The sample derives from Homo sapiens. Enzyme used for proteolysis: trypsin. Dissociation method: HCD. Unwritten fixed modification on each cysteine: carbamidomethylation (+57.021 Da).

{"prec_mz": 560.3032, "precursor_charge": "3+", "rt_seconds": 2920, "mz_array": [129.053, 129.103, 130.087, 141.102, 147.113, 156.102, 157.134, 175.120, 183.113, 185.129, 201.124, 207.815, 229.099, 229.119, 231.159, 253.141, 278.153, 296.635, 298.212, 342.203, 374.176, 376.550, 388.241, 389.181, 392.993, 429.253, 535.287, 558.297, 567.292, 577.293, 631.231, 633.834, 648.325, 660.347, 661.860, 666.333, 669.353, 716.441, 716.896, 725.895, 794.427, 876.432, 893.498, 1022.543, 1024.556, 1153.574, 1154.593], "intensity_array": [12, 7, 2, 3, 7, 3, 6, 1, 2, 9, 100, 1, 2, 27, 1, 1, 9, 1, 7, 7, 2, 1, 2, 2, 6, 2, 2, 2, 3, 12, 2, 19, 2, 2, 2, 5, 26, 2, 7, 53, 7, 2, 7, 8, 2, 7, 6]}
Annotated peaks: 147.113 -> y1+ +K; 278.153 -> y2+ +M; 535.287 -> y4+ +KE; 666.333 -> y5+ +M; 794.427 -> y6+ +K; 893.498 -> y7+ +V; 1022.543 -> y8+ +E; 1153.574 -> y9+ +M; 577.293 -> y9++; 633.834 -> y10++ +L; 669.353 -> y11++ +A; 725.895 -> y12++ +L; 229.119 -> b2+ +DI; 342.203 -> b3+ +L; 129.103 -> y1-H2O+; 130.087 -> y1-NH3+; 648.325 -> y5-H2O+; 660.347 -> y11-H2O++; 716.896 -> y12-H2O++; 201.124 -> a2+; 157.134 -> LA-CO internal; 185.129 -> LA internal; 298.212 -> ILA internal; 374.176 -> LME internal; 388.241 -> KMK internal; 429.253 -> LALM internal
Sequence: DILALMEVKMKEMK
Match probability: 99%
PTMs: none
Molecular formula: C73H131N17O21S3
Precursor mass error: +0.6 ppm
Explained intensity: 86%
Source protein: THAP domain-containing protein 11 (THAP11, Q96EK4)
Taxon: Homo sapiens
Measured neutral mass: 1677.888 Da